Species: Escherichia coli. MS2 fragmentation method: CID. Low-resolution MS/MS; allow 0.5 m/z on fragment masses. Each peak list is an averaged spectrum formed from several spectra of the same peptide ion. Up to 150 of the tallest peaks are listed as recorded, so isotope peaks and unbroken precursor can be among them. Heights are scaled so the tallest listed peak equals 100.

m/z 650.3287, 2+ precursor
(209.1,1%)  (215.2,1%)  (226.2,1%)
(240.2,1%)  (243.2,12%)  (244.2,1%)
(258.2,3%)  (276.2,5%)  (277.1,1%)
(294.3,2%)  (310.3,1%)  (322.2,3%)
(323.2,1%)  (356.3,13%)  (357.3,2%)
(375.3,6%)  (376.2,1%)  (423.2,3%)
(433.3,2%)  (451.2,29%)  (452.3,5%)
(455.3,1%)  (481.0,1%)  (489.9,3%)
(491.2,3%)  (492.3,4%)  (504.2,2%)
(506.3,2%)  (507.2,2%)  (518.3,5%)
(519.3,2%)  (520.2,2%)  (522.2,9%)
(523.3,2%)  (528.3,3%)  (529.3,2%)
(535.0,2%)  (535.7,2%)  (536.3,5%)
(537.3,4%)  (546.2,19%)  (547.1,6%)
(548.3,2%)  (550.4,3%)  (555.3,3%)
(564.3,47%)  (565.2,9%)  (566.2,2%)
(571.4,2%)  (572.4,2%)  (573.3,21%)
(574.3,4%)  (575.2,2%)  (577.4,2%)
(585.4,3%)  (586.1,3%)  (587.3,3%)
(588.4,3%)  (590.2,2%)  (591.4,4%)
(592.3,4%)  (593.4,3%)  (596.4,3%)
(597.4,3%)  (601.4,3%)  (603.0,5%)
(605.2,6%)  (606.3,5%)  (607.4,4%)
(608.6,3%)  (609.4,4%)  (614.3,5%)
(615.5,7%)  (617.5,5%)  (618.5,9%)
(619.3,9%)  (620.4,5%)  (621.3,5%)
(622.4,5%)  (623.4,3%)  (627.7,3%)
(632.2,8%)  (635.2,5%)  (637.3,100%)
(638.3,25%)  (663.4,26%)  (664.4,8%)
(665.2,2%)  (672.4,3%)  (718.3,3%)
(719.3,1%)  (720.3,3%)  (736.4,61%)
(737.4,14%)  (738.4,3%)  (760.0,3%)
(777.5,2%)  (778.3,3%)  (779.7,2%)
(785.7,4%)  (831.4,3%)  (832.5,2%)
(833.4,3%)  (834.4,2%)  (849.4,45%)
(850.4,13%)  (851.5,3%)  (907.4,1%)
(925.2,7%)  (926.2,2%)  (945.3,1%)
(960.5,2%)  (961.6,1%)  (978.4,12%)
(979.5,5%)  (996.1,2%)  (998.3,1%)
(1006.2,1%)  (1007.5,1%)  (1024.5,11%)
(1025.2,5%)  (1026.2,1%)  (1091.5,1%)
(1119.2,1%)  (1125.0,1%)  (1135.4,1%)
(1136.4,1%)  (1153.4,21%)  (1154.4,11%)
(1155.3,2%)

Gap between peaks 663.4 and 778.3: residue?
Between the peaks lies a gap of 114.9, matching aspartate (D), for which the residue mass is 115.0.

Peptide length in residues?
Length: 11 residues.

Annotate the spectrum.
276.2 y2; 322.2 b3; 375.3 y3; 376.2 y3 isotope; 423.2 a4; 451.2 b4; 452.3 b4 isotope; 522.2 y4; 523.3 y4 isotope; 536.3 a5; 546.2 b5-H2O or y9^2; 564.3 b5; 565.2 b5 isotope; 619.3 y5-H2O; 637.3 y5; 638.3 y5 isotope; 663.4 b6; 664.4 b6 isotope; 718.3 y6-H2O; 736.4 y6; 737.4 y6 isotope; 778.3 b7; 831.4 y7-H2O; 849.4 y7; 850.4 y7 isotope; 978.4 y8; 979.5 y8 isotope; 1024.5 b9; 1153.4 b10; 1154.4 b10 isotope

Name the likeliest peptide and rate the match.
Q[Gln->pyro-Glu]PLELVDM[Oxidation]VEK
Reliability: secure, 99%

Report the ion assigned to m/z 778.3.
m/z 778.3 is due to b7, that is, the first 7 residues (QPLELVD), charge 1+.